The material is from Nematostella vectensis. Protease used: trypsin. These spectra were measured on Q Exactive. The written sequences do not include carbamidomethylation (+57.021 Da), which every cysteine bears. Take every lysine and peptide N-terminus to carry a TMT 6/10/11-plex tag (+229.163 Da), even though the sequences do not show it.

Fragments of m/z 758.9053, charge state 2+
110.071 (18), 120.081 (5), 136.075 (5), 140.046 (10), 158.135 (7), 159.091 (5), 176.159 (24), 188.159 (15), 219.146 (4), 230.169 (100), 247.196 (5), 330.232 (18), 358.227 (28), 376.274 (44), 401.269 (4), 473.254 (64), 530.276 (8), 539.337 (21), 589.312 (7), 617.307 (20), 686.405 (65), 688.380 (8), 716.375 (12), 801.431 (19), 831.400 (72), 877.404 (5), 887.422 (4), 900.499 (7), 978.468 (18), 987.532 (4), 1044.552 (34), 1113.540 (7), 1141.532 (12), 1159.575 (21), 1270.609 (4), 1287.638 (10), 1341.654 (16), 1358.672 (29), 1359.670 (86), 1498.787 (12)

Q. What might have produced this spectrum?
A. QDGSVDFYK, probability 0.99

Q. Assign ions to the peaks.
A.
120.081,imm. F
136.075,imm. Y
230.169,whole tag
330.232,a1
358.227,b1
376.274,y1
473.254,b2
530.276,b3
539.337,y2
589.312,a4
617.307,b4
686.405,y3
688.380,a5
716.375,b5
801.431,y4
831.400,b6
900.499,y5
978.468,b7
987.532,y6
1044.552,y7
1113.540,a8
1141.532,b8
1159.575,y8

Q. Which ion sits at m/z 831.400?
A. m/z 831.400 is b6: the first 6 residues (QDGSVD), charge 1+.

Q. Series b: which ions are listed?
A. b1, b2, b3, b4, b5, b6, b7 and b8.